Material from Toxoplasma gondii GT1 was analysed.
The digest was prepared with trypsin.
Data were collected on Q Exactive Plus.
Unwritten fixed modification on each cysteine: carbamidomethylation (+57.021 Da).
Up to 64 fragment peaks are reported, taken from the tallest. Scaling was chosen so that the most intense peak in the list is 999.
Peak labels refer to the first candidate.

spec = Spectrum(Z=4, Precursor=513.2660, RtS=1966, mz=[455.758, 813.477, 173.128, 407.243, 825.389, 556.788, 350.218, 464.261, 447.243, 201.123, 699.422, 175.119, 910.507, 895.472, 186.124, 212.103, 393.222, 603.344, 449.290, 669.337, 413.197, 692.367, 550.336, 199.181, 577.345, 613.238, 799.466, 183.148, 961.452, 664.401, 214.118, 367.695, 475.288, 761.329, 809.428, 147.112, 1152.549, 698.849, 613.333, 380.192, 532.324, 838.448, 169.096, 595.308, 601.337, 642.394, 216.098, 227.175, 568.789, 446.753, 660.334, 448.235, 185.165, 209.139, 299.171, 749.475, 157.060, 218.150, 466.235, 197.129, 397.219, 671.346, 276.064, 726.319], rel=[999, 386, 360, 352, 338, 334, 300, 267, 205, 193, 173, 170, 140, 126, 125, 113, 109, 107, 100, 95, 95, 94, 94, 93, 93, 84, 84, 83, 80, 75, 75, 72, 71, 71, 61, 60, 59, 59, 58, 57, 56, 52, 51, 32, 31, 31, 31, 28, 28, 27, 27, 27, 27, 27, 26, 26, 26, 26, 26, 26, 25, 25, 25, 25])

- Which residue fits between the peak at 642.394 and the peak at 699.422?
  The interval measures 57.028 and matches glycine (G), residue mass 57.021.

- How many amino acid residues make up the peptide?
  The peptide has 18 residues.

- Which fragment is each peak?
  y1 = 175.119, y5 = 642.394, y6 = 699.422, y8 = 910.507, y8^2+ = 455.758, y10^2+ = 556.788, y11^2+ = 613.333, b3 = 350.218, b4 = 449.290, b5 = 550.336, b7 = 825.389, b7^2+ = 413.197, y8-18^2+ = 446.753, y8-17^2+ = 447.243, b5-18 = 532.324, b6-18 = 692.367, a2 = 185.165, int. VT-28 = 173.128, int. GK = 186.124, int. VT = 201.123, int. PN = 212.103, int. CD = 276.064, int. PNGK = 397.219

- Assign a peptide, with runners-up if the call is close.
  VLHVTCDISDPNGKPLER
Certainty: 0.99

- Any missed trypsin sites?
  Missed cleavages: none.